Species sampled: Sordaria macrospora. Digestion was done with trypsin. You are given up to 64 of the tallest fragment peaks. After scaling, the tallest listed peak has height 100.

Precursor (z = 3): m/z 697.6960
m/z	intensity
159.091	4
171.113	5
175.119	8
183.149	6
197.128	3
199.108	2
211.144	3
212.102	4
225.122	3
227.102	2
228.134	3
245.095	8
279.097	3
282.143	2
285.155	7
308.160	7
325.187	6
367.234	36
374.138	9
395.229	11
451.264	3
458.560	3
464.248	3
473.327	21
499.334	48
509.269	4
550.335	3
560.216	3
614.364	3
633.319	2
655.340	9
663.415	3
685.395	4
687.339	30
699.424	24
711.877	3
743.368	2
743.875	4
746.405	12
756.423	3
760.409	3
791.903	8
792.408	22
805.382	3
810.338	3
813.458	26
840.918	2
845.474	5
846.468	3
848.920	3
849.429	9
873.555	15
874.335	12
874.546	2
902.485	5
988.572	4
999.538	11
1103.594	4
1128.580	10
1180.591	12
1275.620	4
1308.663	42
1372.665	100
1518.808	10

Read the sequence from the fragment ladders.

Neutral precursor mass: 2090.066 Da, from m/z 697.6960 at charge 3+.

y ions, from the C-terminus, starting at water plus a proton (19.018):
y1 175.119: +156.101 = R
y? 499.334: +324.215 = residues left unassigned
y? 614.364: +115.030 = D
y? 685.395: +71.031 = A
y? 756.423: +71.028 = A
y? 813.458: +57.035 = G
y? 999.538: +186.080 = W
y? 1128.580: +129.042 = E
y? 1275.620: +147.040 = M(+15.99)
y? 1372.665: +97.045 = P
Remainder from the last y ion to MH+: 718.41 = residues left unassigned

b series, read from the N-terminus, beginning at a proton (1.007):
b? 225.122: +224.115 = residues left unassigned
b? 282.143: +57.021 = G
b? 395.229: +113.086 = L/I
b? 509.269: +114.040 = N

Joining the ladders at b 509.269 and y 1372.665: 210.15 = a gap (could be L/I + P, in either order)

From these steps alone: {224.115}GLN{210.15}PM[Oxidation]EWGAAD{324.215}R. L stands for leucine or isoleucine, which have the same mass.

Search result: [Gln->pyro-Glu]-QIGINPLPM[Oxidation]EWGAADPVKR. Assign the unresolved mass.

224.115 Da is [Gln->pyro-Glu]-QI, whose residues add up to 224.116.
210.15 Da is PL, whose residues add up to 210.137.
324.215 Da is PVK, whose residues add up to 324.216.
Calculated mass 2090.062 Da; observed 2090.066 Da.

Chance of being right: 99%
Matched peaks: 159.091 imm(W) | 171.113 internal IG | 175.119 y1 | 183.149 internal PL-CO | 197.128 a2 | 211.144 internal PL | 212.102 internal NP | 225.122 b2 | 228.134 internal IN | 245.095 internal PM[Oxidation] | 282.143 b3 | 285.155 internal GIN | 325.187 internal INP | 367.234 a4 | 374.138 internal PM[Oxidation]E | 395.229 b4 | 499.334 y4 | 509.269 b5 | 560.216 internal PM[Oxidation]EW | 614.364 y5 | 685.395 y6 | 743.368 y13++ | 756.423 y7 | 791.903 y14++ | 813.458 y8 | 848.920 y15++ | 999.538 y9 | 1128.580 y10 | 1275.620 y11 | 1308.663 y12-CH4SO | 1372.665 y12 | 1518.808 y14-CH4SO